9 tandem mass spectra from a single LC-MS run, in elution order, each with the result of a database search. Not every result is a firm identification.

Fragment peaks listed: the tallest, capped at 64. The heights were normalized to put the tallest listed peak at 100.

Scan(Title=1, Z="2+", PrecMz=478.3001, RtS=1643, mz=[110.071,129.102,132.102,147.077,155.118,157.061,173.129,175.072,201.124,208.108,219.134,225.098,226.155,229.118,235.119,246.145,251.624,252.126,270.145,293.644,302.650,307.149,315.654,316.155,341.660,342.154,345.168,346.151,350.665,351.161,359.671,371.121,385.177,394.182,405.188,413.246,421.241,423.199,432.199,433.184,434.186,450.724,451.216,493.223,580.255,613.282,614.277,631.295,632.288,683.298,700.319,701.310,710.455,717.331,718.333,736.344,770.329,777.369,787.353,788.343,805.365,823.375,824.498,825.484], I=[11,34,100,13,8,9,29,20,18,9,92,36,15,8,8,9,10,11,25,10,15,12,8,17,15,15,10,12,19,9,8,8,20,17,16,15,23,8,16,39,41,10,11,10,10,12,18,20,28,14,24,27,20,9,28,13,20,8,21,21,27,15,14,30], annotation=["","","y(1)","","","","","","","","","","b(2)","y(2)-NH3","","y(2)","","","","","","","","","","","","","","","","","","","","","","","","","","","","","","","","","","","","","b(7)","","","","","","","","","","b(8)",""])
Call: KPKIATANL, 55%

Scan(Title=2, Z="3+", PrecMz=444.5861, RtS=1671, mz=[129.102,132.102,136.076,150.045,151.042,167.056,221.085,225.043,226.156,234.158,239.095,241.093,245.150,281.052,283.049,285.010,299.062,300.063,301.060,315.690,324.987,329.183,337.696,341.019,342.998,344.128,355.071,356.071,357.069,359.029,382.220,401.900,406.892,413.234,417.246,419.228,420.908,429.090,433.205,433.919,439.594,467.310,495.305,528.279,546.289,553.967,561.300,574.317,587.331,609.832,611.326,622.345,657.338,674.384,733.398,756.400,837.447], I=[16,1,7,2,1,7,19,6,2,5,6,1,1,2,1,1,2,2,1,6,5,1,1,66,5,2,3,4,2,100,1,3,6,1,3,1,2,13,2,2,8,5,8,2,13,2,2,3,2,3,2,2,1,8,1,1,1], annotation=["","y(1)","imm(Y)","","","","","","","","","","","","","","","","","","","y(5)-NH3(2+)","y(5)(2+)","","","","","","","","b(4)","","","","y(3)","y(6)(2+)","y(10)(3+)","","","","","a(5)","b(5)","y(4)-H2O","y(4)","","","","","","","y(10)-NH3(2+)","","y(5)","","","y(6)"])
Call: APRGLYKEREL, 90%
PTMs: none; Molecular formula: C59H98N18O17; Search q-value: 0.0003

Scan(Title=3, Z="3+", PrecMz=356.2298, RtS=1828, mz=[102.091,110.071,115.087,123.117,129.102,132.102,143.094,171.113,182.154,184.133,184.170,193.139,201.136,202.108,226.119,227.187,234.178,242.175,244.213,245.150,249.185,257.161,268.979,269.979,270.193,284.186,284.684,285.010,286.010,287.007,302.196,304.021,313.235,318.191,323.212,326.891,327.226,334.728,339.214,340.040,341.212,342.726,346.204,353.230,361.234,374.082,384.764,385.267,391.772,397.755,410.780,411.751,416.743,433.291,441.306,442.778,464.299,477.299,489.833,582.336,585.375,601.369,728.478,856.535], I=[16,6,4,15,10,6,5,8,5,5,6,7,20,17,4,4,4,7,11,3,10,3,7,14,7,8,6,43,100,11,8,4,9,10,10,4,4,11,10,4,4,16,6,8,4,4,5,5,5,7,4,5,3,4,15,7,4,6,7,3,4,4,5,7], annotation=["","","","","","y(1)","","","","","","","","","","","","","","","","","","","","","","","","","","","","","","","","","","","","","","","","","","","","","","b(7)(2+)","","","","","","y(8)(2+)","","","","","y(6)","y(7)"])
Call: IPQQRKALL, 90%
PTMs: none; Molecular formula: C48H87N15O12; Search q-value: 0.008

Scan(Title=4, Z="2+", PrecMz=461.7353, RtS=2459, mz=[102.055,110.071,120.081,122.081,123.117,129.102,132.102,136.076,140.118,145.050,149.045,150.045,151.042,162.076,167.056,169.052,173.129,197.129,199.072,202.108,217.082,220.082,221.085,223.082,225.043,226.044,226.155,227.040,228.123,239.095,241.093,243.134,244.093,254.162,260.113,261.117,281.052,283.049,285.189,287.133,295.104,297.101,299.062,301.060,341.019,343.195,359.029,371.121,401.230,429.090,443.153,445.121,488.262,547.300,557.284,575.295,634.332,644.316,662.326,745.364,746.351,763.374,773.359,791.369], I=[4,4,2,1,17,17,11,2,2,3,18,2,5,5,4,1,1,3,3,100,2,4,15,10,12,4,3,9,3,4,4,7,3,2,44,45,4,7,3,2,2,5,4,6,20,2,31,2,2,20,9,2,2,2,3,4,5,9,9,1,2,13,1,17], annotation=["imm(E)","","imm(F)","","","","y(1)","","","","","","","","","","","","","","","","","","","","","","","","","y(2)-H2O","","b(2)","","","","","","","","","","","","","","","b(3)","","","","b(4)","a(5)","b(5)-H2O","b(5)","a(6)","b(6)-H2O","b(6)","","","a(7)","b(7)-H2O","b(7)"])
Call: RPFSSSEL, 90%
PTMs: none; Molecular formula: C40H63N11O14; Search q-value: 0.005

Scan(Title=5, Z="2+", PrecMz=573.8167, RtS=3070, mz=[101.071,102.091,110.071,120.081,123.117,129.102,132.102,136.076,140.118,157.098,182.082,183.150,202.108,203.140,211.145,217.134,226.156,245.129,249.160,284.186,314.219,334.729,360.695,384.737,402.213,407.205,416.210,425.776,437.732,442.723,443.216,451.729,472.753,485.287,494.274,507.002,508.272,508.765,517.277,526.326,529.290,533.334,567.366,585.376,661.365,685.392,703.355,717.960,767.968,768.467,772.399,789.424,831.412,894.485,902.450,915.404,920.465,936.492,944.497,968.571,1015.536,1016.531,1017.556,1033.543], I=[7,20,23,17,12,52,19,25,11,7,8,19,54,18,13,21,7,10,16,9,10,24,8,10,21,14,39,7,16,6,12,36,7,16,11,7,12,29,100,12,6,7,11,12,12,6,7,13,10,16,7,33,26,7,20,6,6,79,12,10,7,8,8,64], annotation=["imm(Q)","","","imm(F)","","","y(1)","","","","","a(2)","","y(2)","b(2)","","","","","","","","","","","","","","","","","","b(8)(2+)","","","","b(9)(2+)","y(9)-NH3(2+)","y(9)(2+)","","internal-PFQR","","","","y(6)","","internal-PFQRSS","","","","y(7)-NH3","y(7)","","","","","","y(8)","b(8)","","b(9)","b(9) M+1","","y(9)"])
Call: IPFQRSSQAL, 99%
PTMs: none; Molecular formula: C51H83N15O15; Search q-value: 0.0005

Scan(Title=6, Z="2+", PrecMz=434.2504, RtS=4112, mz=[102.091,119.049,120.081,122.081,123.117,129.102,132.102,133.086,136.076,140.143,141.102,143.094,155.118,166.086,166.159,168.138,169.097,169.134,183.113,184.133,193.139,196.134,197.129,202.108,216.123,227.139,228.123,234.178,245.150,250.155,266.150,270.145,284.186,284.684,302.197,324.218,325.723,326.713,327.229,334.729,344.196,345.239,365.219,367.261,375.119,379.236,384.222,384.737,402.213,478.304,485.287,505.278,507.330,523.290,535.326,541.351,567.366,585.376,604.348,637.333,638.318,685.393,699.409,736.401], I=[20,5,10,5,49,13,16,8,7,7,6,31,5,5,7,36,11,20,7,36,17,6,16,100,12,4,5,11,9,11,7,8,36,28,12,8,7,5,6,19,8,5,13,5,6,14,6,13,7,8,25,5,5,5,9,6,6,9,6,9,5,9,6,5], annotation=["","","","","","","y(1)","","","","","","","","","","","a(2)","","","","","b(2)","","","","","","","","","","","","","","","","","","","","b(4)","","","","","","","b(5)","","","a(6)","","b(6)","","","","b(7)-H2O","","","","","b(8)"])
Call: VPPALGSNL, 90%
PTMs: none; Molecular formula: C39H66N10O12; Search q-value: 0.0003

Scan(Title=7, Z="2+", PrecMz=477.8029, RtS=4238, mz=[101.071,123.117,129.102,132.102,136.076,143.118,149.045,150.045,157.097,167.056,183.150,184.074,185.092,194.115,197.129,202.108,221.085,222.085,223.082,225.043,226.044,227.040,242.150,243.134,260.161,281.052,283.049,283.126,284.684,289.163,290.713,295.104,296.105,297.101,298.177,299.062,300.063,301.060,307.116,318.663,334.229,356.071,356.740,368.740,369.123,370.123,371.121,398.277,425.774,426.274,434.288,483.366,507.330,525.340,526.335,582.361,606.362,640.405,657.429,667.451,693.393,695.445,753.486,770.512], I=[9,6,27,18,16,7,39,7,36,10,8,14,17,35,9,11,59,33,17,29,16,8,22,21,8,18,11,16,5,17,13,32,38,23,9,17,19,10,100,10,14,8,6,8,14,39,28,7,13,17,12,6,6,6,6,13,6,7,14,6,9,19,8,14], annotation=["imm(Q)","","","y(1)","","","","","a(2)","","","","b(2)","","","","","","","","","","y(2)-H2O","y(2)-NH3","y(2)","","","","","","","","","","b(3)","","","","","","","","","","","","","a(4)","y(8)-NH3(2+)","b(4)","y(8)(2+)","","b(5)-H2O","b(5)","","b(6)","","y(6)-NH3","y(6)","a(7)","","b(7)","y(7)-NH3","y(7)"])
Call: SPLKVGIQL, 99%
PTMs: none; Molecular formula: C44H79N11O12; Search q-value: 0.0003

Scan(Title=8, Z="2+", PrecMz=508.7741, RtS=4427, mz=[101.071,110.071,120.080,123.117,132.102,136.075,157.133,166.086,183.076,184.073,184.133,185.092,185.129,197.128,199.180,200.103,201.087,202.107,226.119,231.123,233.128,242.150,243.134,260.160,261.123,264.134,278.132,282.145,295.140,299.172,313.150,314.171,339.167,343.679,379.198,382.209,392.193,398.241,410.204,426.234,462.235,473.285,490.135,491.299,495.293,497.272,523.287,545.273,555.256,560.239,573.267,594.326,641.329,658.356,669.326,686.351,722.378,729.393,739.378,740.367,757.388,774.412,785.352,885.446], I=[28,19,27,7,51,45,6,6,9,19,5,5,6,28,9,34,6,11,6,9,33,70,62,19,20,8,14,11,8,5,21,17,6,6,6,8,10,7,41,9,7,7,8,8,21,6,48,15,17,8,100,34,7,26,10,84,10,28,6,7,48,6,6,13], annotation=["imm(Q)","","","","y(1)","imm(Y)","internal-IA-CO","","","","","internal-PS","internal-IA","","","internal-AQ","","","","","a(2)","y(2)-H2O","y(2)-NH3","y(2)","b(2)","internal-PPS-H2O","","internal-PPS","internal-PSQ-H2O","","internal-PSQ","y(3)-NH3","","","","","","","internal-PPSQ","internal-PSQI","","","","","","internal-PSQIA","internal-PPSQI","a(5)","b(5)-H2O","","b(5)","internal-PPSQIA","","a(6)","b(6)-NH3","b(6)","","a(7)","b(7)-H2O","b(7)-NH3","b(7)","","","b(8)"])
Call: YPPSQIAQL, 98%
PTMs: none; Molecular formula: C47H73N11O14; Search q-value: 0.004

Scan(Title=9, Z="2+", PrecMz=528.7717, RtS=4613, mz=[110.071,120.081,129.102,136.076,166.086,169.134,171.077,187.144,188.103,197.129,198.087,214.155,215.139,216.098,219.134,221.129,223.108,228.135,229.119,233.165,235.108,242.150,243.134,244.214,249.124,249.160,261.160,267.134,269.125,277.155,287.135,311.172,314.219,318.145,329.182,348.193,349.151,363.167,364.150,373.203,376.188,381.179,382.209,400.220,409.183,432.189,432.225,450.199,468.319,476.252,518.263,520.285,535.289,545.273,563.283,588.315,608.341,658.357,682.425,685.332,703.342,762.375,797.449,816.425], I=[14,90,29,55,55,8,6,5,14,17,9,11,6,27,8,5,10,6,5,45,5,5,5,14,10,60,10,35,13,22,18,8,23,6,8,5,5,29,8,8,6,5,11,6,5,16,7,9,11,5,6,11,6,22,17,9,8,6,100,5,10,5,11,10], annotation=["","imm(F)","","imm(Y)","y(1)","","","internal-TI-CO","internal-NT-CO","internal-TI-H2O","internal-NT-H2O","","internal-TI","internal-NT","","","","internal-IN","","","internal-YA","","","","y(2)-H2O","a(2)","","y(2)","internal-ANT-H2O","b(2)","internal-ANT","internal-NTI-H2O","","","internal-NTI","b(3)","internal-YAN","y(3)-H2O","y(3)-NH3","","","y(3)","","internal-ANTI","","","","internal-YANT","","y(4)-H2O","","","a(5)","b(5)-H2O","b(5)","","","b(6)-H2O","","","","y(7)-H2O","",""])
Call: IYANTINTF, 99%
PTMs: none; Molecular formula: C49H73N11O15; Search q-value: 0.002

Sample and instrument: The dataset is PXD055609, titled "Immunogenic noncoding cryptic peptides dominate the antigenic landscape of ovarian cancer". The sample was taken from Homo sapiens. Recorded for this sample: clinical group: metastatic ovarian cancer; extract: HLA class I immunopeptidome. No digest: the peptides were measured without adding a protease. Fragmentation was carried out by HCD, with Orbitrap Eclipse as the instrument.